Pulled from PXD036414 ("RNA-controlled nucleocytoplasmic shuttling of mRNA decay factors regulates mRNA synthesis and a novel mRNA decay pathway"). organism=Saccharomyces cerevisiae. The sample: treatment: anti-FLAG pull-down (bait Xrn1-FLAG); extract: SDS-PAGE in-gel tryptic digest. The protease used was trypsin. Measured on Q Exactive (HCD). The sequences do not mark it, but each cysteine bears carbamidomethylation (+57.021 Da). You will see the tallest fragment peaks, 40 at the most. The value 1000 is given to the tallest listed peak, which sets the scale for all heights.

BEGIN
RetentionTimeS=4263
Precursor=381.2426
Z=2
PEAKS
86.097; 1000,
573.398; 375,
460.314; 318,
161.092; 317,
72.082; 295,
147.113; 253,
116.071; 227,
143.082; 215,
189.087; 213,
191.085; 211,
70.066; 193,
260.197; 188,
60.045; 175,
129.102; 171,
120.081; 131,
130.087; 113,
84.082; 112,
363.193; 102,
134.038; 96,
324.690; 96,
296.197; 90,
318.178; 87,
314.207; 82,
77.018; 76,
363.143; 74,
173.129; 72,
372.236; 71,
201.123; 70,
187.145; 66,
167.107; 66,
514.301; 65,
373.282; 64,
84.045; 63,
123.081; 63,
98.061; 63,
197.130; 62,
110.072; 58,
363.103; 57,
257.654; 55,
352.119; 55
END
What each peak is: 147.113 y1; 260.197 y2; 373.282 y3; 460.314 y4; 573.398 y5; 189.087 b2; 129.102 y1-H2O; 130.087 y1-NH3; 60.045 a1; 161.092 a2; 372.236 parent-H2O^2; 173.129 IS-CO internal; 201.123 IS internal; 296.197 ISI-H2O internal; 314.207 ISI internal; 84.082 immonium K-NH3; 86.097 immonium L/I
Possible identities:
- STISIIK | 98%
Modified residues: none
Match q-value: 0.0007
Observed mass: 760.471 Da
Residues the ladder does not order: S1-T2